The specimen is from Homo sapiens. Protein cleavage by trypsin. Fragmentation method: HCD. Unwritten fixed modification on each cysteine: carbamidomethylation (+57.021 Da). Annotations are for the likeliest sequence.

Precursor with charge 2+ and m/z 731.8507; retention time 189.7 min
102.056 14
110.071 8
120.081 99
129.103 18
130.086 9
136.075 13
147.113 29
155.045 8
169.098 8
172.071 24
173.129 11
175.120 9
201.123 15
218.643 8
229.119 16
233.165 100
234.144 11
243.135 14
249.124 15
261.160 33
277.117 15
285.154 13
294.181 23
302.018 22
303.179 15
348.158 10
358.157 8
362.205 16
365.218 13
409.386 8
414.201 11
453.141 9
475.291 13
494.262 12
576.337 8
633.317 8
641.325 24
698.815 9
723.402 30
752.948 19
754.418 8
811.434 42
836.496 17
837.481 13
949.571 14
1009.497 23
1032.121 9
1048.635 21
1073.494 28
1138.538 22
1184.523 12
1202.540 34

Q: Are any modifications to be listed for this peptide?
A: Modified: yes (oxidation on M5).

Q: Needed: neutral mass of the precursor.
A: 1461.687 Da, from (m/z − 1.00728) × 2.

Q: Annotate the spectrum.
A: 147.113 -> y1 +K, 294.181 -> y2 +F, 365.218 -> y3 +A, 494.262 -> y4 +E, 641.325 -> y5 +F, 754.418 -> y6 +L, 811.434 -> y7 +G, 1073.494 -> y9 +DM[Oxidation], 1202.540 -> y10 +E, 261.160 -> b2 +LF, 129.103 -> y1-H2O, 130.086 -> y1-NH3, 1009.497 -> y9-CH4SO, 1138.538 -> y10-CH4SO, 1184.523 -> y10-H2O, 233.165 -> a2, 362.205 -> a3, 249.124 -> internal FE-CO, 277.117 -> internal FE, 348.158 -> internal FEA, 102.056 -> imm E, 120.081 -> imm F

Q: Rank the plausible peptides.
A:
#1 LFEDM[Oxidation]GLFEAFK - very high, 99%
Apparently also in the isolation window: GNLEVLLFTIQSK, 2+, precursor 731.42. Ions: 172.071 -> b2, 234.144 -> y2, 285.154 -> b3, 414.201 -> b4, 475.291 -> y4, 576.337 -> y5, 723.402 -> y6, 949.571 -> y8, 1048.635 -> y9